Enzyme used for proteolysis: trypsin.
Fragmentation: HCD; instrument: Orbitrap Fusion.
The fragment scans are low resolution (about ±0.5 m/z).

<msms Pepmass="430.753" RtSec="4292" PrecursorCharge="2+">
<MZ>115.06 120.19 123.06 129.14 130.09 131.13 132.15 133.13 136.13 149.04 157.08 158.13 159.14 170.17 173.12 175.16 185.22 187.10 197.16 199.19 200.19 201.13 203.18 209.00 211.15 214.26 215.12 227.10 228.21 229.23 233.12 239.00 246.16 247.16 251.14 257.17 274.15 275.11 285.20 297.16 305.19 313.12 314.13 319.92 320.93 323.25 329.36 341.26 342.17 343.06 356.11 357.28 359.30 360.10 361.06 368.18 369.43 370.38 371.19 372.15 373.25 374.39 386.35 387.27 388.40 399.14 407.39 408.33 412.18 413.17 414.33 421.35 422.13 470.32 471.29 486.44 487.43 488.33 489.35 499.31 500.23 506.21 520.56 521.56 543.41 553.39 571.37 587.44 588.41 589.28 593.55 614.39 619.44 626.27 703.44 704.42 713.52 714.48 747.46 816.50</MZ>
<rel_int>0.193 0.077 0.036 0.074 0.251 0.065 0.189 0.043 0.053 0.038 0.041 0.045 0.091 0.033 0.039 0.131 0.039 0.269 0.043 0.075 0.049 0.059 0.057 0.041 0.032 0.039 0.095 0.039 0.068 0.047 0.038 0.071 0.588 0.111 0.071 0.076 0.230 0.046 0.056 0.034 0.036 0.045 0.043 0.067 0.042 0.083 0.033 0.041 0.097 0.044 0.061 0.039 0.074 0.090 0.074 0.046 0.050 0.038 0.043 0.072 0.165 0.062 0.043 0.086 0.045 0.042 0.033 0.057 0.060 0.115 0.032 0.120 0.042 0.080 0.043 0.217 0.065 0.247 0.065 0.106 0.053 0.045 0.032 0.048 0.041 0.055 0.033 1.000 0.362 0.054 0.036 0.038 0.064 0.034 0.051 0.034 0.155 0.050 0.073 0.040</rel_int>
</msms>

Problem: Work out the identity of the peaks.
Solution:
m/z 159.14: W immonium
m/z 246.16: a(2)
m/z 274.15: b(2) or y(2)
m/z 373.25: y(3)
m/z 387.27: y(6) 2+
m/z 470.32: b(4)-H2O
m/z 486.44: y(4)
m/z 487.43: y(4) 13C
m/z 488.33: b(4)
m/z 489.35: b(4) 13C
m/z 587.44: y(5)
m/z 588.41: y(5) 13C

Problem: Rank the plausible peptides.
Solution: SWTLVRV (confidence 0.90)

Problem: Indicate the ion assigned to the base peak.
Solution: Ion y(5) is the peak at m/z 587.44: the last 5 residues (TLVRV), charge 1+.

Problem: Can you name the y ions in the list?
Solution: y3, y4, y5 and y6.